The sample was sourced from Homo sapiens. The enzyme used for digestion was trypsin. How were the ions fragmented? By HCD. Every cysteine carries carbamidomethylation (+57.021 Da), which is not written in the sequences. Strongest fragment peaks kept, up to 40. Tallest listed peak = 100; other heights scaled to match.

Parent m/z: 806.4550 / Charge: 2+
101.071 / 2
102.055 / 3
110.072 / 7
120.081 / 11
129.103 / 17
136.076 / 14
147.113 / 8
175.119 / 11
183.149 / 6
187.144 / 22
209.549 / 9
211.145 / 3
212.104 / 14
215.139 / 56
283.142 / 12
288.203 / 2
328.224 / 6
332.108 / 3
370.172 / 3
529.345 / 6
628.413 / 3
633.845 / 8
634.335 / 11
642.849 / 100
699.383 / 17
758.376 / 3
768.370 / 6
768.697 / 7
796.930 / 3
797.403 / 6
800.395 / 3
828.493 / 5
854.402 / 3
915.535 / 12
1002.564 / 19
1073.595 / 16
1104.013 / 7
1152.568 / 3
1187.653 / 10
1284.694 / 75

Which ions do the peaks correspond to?
101.071: Imm-Q
102.055: Imm-E
175.119: y1
183.149: internal-IP-CO
187.144: a2
211.145: internal-IP
212.104: internal-PN
215.139: b2
283.142: internal-PNA
288.203: y2
328.224: b3
370.172: internal-PNAS
529.345: y4
628.413: y5
633.845: y12-H2O 2+
634.335: y12-NH3 2+
642.849: y12 2+
699.383: y13 2+
828.493: y7
915.535: y8
1002.564: y9
1073.595: y10
1187.653: y11
1284.694: y12

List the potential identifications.
TLIPNASSEAVQLLR
Estimated confidence: almost certain

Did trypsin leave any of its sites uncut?
No, none.

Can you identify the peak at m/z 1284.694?
m/z 1284.694, ion y12, the last 12 residues (PNASSEAVQLLR), charge 1+.